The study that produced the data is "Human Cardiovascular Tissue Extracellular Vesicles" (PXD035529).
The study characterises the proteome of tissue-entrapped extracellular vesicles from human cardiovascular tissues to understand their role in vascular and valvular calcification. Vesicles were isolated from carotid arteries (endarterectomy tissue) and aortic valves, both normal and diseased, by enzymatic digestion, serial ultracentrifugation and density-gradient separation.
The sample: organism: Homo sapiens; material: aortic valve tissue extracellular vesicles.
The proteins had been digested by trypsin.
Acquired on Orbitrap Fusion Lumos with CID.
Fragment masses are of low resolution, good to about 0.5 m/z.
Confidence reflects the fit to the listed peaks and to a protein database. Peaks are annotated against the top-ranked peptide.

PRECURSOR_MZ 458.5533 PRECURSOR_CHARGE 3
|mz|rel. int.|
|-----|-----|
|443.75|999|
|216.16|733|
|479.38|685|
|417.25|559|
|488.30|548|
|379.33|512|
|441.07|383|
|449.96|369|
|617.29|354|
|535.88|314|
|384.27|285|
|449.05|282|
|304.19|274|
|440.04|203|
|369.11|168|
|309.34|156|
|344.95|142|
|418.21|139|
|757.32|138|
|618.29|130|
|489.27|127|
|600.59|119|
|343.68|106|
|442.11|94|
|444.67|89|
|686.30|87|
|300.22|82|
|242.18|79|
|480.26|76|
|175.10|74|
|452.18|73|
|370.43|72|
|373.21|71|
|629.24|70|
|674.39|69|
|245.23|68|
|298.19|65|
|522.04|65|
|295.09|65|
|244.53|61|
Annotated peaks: b(7)++ = 379.33, y(5) = 617.29, b(10)++ = 535.88, y(2) = 304.19, y(5)++ = 309.34, y(6)++ = 344.95, y(3) = 418.21, b(7) = 757.32, y(5) isotope = 618.29, y(4) = 489.27, b(11)++ = 600.59, b(6)++ = 343.68, b(6) = 686.30, y(1) = 175.10, a(4) = 373.21, y(4)++ = 245.23
Peptide: AEAEVWAQANER - 99%
Formula: C58H88N18O21; Calculated monoisotopic mass: 1372.6371 Da; Backbone bonds with an ion: 6 of 11; Observed mass: 1372.638 Da; Order taken from the database: A1-W6